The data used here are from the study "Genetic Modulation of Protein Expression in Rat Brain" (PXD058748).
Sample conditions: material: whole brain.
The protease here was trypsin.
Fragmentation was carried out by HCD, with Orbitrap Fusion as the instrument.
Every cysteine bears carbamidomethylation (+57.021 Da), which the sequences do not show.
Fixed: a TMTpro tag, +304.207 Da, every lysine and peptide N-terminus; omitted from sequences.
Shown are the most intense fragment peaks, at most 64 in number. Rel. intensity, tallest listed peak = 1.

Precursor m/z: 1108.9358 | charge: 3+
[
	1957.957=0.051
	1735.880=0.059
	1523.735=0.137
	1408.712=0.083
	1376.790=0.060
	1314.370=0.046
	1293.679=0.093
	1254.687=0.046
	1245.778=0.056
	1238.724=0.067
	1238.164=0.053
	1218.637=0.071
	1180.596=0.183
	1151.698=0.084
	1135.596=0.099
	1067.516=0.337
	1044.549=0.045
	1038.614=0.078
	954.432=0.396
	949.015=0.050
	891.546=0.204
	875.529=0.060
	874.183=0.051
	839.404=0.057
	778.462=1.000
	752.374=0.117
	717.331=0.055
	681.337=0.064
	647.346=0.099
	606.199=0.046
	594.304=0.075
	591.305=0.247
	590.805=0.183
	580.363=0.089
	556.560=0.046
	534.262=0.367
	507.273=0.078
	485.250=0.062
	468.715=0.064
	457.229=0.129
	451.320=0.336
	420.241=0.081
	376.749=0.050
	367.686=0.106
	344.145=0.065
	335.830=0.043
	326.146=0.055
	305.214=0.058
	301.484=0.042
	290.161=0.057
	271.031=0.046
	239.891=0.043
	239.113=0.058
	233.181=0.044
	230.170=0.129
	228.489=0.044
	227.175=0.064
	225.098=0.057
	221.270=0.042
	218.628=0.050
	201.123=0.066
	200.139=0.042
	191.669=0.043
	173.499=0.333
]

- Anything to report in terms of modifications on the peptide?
  No, nothing to report.

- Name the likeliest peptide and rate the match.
  DSSSASDILLDDIVLTHSLFLPTEK
Reliability: 0.99
Other candidates: none

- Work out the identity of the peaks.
  451.320,y1+
580.363,y2+
778.462,y4+
891.546,y5+
1038.614,y6+
1151.698,y7+
1238.724,y8+
420.241,b1+
507.273,b2+
594.304,b3+
681.337,b4+
752.374,b5+
839.404,b6+
954.432,b7+
1067.516,b8+
1180.596,b9+
1293.679,b10+
1408.712,b11+
1523.735,b12+
1735.880,b14+
201.123,internal SL
225.098,internal HS
227.175,internal IL
239.113,internal TH
326.146,internal THS
344.145,internal LDD
457.229,internal LLDD
485.250,internal HSLF
305.214,intact tag

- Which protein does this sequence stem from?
  Rap guanine nucleotide exchange factor like 1 (Rapgefl1, A0A8J8XFA0), residues 169 to 193 (not unique: other genes encoding it, 1).

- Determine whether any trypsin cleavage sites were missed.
  No, none.

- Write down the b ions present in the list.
  b1, b2, b3, b4, b5, b6, b7, b8, b9, b10, b11, b12 and b14.